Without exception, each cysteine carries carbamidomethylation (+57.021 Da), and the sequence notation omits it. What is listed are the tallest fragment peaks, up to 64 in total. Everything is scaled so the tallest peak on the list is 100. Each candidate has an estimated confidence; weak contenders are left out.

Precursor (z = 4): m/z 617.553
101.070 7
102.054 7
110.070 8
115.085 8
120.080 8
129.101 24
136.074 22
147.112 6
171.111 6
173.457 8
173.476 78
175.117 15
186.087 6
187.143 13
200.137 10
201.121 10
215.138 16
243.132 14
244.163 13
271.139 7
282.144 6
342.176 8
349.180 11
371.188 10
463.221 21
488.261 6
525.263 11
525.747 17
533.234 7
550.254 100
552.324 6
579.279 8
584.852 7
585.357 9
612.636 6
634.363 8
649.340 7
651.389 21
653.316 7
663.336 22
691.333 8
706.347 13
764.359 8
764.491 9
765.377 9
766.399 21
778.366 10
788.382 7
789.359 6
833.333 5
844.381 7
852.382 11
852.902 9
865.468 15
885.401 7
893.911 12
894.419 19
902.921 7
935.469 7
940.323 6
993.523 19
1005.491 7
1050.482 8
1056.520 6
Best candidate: QGRPIVICDKEDYETISNSSR (very strong)
Modified residues: only the fixed ones
Molecular formula: C102H167N31O38S
Calculated monoisotopic mass: 2466.1809 Da
Protein: glutamine--fructose-6-phosphate transaminase (isomerizing) (ROHU_029472, A0A498LN13)
Protein positions: 635-655
Taxon: Labeo rohita
Annotated peaks: y5 = 550.254, imm. Y = 136.074, y6 = 663.336, y4 = 463.221, b6 = 651.389, b15-H2O++ M+1 = 894.419, y1 = 175.117, b12++ = 706.347, b15-H2O++ = 893.911, y3 = 349.180, b6-NH3 = 634.363, imm. E = 102.054, a1 = 101.070, b15++ = 902.921, b5 = 552.324, b2 = 186.087

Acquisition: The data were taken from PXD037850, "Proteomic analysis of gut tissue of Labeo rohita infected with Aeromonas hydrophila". The material is from Labeo rohita. Recorded for this sample: material: intestine tissue; treatment: vehicle (PBS injection); time: 48 hours post infection. Proteolysis was carried out with trypsin. Instrument: Orbitrap Fusion, HCD.